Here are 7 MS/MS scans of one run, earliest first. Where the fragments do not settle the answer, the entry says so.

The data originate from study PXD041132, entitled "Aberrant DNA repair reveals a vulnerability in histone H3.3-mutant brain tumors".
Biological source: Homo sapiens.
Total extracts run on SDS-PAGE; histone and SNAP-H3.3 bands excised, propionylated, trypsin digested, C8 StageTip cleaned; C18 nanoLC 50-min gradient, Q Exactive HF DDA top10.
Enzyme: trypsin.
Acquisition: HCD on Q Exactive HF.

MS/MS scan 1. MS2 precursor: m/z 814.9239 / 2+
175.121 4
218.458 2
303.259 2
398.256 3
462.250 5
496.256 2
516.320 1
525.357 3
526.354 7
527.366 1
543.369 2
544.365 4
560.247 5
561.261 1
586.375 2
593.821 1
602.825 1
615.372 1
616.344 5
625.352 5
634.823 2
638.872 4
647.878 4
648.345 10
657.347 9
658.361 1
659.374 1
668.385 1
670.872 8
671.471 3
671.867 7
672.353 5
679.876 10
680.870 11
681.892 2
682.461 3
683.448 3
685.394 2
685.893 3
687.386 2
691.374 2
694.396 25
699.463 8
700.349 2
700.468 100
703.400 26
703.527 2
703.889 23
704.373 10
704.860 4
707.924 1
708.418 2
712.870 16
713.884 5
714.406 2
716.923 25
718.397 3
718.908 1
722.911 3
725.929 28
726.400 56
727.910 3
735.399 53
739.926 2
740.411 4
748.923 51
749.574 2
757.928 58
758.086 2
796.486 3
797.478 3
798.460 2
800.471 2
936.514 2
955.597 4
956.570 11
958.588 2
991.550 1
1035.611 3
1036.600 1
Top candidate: unidentified

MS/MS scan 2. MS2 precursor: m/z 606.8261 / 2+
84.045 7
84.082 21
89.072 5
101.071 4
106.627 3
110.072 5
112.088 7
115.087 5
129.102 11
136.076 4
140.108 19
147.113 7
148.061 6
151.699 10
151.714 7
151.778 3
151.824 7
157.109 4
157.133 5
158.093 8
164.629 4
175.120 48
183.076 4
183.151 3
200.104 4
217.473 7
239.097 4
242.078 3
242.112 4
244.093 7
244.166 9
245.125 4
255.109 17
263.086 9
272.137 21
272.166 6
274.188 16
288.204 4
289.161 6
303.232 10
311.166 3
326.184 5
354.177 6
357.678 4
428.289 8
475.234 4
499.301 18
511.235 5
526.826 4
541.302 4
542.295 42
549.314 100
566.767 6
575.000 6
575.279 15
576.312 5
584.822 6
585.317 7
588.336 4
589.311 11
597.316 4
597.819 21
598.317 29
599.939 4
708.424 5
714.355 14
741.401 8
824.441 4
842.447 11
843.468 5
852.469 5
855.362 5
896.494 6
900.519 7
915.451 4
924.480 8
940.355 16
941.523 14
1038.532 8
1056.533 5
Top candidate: DRVTNQPIGGR - highly likely
Explained peaks: 175.12: y1, 289.16: y3, 499.30: y5, 741.40: y7, 842.45: y8, 941.52: y9, 549.31: y10++, 272.14: b2, 714.36: b6, 357.68: b6++, 924.48: b8, 1038.53: b10, 157.11: y1-H2O, 158.09: y1-NH3, 824.44: y8-H2O, 255.11: b2-NH3, 354.18: b3-NH3, 896.49: a8, 597.82: parent-H2O++, 598.32: parent-NH3++, 84.05: imm(Q-NH3), 101.07: imm(Q), 112.09: imm(R-NH3)

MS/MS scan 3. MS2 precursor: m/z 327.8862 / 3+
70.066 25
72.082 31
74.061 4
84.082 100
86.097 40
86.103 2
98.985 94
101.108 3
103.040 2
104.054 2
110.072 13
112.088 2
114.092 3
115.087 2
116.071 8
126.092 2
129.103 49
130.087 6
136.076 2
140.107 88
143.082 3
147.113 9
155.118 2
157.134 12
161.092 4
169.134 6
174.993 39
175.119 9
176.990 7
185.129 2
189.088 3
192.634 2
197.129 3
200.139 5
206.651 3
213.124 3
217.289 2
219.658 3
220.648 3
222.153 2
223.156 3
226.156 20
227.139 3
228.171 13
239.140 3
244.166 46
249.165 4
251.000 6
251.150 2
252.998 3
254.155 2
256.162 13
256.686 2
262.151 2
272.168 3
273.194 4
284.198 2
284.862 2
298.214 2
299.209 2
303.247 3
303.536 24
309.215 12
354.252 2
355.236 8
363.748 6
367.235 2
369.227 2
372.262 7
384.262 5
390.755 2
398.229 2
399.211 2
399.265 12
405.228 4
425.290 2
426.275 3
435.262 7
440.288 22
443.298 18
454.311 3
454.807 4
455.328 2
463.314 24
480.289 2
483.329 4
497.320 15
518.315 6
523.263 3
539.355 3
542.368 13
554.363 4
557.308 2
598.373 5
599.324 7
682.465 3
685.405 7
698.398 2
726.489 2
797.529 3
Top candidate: not identified

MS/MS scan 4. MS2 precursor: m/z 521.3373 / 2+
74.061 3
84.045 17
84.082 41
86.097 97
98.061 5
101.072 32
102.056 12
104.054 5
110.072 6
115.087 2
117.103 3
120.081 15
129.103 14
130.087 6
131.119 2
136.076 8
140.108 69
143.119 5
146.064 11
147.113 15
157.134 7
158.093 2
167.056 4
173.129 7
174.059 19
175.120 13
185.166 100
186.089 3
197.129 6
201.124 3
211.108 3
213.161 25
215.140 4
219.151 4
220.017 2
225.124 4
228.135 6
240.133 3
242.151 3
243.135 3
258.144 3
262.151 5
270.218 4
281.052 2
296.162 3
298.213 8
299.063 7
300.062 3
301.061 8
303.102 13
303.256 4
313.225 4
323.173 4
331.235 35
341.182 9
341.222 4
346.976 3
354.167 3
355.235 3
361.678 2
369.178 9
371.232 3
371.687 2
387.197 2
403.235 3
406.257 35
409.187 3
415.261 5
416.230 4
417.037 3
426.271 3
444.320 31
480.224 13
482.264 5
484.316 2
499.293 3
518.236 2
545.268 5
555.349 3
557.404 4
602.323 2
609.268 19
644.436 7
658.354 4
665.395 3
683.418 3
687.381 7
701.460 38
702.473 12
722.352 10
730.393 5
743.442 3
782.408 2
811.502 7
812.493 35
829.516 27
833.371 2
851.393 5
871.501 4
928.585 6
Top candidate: none found

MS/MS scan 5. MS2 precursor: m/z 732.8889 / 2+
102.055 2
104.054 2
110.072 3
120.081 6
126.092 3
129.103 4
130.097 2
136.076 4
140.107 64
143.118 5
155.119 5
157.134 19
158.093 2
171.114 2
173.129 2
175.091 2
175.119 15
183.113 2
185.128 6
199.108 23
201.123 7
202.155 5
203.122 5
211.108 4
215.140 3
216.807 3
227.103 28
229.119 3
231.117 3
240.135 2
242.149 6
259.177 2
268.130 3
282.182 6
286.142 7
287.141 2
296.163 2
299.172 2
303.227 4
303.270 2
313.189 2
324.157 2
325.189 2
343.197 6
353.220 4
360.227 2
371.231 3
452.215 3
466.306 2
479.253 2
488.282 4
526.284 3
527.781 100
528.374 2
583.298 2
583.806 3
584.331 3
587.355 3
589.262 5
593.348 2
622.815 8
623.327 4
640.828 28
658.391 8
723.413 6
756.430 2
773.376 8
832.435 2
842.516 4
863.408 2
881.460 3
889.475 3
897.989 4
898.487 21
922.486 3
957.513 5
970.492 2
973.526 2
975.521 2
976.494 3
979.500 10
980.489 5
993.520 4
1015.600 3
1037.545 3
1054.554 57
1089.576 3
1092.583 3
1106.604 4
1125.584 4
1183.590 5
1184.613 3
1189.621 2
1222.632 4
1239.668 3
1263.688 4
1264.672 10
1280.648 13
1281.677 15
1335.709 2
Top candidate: no reliable match

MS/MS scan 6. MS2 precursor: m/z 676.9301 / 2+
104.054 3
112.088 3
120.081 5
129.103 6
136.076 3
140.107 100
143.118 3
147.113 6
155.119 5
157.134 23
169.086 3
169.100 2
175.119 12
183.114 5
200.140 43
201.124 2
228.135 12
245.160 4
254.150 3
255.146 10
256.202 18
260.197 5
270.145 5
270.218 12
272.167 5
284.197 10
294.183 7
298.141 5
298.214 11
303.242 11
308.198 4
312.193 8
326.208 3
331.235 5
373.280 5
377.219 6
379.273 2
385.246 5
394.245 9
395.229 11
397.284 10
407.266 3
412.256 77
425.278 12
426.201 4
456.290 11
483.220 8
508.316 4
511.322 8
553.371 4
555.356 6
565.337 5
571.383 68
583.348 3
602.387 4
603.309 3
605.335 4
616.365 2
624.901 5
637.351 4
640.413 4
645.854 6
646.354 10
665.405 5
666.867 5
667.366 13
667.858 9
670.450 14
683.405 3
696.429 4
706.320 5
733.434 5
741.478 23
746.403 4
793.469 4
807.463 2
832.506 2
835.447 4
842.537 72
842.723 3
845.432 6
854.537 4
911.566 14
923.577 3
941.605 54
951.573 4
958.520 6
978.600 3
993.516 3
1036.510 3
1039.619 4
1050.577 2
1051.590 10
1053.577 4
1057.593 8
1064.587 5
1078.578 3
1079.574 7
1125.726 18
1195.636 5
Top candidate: no peptide assigned

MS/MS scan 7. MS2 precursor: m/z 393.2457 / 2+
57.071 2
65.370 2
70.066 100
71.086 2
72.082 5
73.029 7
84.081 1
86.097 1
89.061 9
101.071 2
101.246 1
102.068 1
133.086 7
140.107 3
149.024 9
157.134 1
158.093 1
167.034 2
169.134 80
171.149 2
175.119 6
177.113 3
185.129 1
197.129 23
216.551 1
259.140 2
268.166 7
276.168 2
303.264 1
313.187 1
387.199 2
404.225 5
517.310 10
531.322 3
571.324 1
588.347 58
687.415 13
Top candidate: no peptide assigned